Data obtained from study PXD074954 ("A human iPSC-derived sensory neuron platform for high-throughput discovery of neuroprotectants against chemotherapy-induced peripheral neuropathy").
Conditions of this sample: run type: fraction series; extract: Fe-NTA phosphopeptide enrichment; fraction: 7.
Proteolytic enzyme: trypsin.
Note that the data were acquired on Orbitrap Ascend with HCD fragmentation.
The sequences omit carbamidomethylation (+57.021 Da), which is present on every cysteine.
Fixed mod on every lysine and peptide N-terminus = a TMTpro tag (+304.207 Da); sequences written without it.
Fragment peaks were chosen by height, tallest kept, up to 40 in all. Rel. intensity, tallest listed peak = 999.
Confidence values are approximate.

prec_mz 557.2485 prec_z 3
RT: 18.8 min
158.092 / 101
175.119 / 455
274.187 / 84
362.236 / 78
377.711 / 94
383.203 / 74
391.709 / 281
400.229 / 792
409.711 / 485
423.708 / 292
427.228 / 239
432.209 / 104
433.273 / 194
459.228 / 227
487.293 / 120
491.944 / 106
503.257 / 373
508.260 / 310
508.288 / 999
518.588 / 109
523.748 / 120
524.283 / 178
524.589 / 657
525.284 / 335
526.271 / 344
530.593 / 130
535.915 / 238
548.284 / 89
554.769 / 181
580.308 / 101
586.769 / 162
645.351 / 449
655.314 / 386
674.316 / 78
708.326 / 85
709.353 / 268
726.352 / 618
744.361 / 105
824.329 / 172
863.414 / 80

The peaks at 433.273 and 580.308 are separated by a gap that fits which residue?
Spacing 147.035 -> methionine (M) with oxidation, residue mass 147.035.

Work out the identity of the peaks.
158.092: y(1)-NH3 | 175.119: y(1) | 362.236: b(1) | 383.203: y(3)-NH3 | 400.229: y(3) | 423.708: b(5)++ | 432.209: y(8)-H3PO4++ | 433.273: b(2) | 459.228: b(6)++ | 523.748: b(7)++ | 524.589: p-H3PO4+++ | 526.271: y(5)-H3PO4 | 535.915: p-CH4SO+++ | 580.308: b(3) | 586.769: b(9)-H3PO4++ | 645.351: b(4)-CH4SO | 655.314: y(6)-H3PO4 | 709.353: b(4) | 726.352: y(7)-H3PO4 | 824.329: y(7) | 863.414: y(8)-H3PO4

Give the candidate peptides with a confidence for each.
GAM[Oxidation]EHAEGS[Phospho]PQR (0.99)

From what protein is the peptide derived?
Isoform 5 of Zinc finger protein 74 (ZNF74, Q16587-5), residues 71 to 82.

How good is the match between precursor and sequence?
Calculated m/z: 557.2490; error: -0.9 ppm.

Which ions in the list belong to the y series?
y1, y3 and y7.

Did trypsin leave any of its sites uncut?
No site was missed.